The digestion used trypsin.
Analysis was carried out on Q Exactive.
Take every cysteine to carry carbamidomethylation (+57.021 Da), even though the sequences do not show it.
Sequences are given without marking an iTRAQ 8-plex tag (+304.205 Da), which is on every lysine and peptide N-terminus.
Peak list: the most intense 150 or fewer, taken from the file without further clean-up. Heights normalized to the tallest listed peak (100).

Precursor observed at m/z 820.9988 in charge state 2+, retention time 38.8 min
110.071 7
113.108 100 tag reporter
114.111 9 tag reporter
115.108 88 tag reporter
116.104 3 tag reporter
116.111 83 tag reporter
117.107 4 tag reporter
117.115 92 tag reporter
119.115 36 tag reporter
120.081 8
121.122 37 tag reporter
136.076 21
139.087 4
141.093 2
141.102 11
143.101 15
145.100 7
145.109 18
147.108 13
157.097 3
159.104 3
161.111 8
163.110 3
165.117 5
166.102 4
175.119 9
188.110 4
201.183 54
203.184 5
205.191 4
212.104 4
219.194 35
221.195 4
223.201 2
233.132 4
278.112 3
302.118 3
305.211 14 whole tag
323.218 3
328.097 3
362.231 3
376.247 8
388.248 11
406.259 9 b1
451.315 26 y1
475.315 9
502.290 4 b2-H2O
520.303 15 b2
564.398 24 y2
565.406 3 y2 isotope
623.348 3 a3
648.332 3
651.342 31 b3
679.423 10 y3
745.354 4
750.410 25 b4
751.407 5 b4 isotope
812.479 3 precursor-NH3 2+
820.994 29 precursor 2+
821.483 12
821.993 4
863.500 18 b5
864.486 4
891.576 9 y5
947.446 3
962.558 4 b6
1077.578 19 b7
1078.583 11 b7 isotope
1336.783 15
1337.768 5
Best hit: TNMVIVDIK
Posterior probability: 99%
Elemental formula: C59[13C]14H129N17[15N]2O20S; Intensity explained: 67%; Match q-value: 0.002; Protein match: Alpha-2-macroglobulin (Q6TAS2); Position in protein: 1114-1122; Taxon: Ctenopharyngodon idella; Residues whose order the peaks leave open: none